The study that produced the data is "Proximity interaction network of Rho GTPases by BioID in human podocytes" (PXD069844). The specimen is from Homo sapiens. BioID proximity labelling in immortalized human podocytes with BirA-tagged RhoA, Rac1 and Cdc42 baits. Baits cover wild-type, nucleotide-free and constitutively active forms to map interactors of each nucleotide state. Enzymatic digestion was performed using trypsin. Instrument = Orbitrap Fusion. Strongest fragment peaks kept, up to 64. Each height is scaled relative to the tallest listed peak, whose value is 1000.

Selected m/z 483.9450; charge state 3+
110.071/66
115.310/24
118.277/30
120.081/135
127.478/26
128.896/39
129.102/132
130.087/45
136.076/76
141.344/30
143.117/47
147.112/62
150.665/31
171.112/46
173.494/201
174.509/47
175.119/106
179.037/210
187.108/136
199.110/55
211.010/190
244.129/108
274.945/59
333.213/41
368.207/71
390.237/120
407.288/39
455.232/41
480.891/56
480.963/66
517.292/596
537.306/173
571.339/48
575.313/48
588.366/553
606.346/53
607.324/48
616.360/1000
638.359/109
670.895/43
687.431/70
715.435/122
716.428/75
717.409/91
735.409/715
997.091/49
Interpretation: RFVNVVPTFGK(cm)K 75%
Neutral mass: 1448.813 Da
Assigned peaks: b5 = 616.36, y6 = 735.41, b4 = 517.29, a5 = 588.37, y4 = 537.31, y3-NH3 2+ = 187.11, imm F = 120.08, y1-H2O = 129.10, b6 = 715.44, y3 = 390.24, y5 = 638.36, internal GK(cm) = 244.13, y6 2+ = 368.21, a6 = 687.43, y1 = 147.11, internal PT = 199.11, internal PT-CO = 171.11, y1-NH3 = 130.09, y2 = 333.21